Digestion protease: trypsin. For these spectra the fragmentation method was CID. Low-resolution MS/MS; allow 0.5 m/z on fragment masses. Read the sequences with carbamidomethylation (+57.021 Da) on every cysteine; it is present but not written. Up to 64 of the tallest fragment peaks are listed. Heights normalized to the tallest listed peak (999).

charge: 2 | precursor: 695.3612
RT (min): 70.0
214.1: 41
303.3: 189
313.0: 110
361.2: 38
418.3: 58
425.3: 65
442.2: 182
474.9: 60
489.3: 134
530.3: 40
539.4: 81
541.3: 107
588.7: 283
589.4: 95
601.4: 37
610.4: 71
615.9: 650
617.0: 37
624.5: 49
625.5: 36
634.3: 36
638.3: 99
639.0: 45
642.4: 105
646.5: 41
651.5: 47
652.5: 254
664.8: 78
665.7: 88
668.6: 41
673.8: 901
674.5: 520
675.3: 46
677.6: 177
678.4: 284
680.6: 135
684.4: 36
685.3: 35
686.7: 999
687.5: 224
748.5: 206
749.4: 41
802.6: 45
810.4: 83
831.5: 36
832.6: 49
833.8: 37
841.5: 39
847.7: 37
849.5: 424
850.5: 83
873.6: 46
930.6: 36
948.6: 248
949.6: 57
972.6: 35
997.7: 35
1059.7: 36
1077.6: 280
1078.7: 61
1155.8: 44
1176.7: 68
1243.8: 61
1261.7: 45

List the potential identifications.
[+43.0058]-AVVEVTCVADRK
Match confidence: 90%

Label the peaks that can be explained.
214.1: b2+, 303.3: y2+, 313.0: b3+, 418.3: y3+, 442.2: b4+, 474.9: y8++, 489.3: y4+, 539.4: y9++, 541.3: b5+, 588.7: y5+ or y10++, 624.5: b6-H2O+, 638.3: y11++, 642.4: b6+, 686.7: precursor-H2O++, 748.5: y6+, 749.4: y6+ iso1, 802.6: b7+, 831.5: y7-H2O+, 832.6: y7-NH3+, 849.5: y7+, 850.5: y7+ iso1, 873.6: a8+, 930.6: y8-H2O+, 948.6: y8+, 949.6: y8+ iso1, 972.6: b9+, 1077.6: y9+, 1078.7: y9+ iso1, 1176.7: y10+, 1243.8: b11+

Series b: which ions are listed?
b2, b3, b4, b5, b6, b7, b9 and b11.

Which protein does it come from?
Alpha-galactosidase (melA, O34645), residues 343 to 354.

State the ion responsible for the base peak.
The peak at m/z 686.7 is precursor-H2O++: the whole peptide after loss of water.

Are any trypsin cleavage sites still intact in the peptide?
1: after R11.